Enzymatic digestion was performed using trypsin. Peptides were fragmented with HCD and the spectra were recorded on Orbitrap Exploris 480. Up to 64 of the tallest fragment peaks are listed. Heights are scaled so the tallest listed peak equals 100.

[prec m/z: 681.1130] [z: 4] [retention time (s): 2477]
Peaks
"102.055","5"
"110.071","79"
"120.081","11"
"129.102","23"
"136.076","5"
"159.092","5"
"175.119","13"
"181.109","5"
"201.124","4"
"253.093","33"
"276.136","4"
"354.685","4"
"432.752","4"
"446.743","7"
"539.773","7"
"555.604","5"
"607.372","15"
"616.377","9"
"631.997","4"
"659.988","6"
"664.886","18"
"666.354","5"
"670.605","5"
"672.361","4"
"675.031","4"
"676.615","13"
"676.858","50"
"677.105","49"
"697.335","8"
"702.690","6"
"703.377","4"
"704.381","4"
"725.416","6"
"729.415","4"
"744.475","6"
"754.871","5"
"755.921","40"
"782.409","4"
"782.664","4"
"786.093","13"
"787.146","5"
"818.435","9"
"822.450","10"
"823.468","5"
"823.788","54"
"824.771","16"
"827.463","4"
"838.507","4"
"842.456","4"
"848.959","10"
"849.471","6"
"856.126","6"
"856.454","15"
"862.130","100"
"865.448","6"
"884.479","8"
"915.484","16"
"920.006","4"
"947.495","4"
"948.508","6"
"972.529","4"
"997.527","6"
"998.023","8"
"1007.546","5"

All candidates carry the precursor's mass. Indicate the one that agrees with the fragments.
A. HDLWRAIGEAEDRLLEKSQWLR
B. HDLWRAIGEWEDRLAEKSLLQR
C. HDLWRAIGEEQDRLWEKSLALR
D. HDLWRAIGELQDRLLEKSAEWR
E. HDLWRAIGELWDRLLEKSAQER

B
The counts of b and y ions that match are 13 for A, 20 for B, 11 for C, 11 for D and 11 for E.

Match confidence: 99%
Peaks accounted for: y1+ +R = 175.119, y5+ = 616.377, y6+ +K = 744.475, y10++ = 607.372, y11++ +D = 664.886, y12++ +E = 729.415, y13++ +W = 822.450, y15++ +GE = 915.484, y17++ +AI = 1007.546, y19+++ +WR = 786.093, y20+++ +L = 823.788, y21+++ +D = 862.130, b2+ +HD = 253.093, b5++ +LWR = 354.685, b7++ +AI = 446.743, b9++ +GE = 539.773, b11++ +WE = 697.335, b13+++ +DR = 555.604, b16+++ +LAE = 659.988, b17+++ +K = 702.690, precursor-H2O++++ = 676.615, precursor-NH3++++ = 676.858, internal-SL = 201.124, imm E = 102.055, imm H = 110.071, imm W = 159.092, precursor-NH3++++ iso1 = 677.105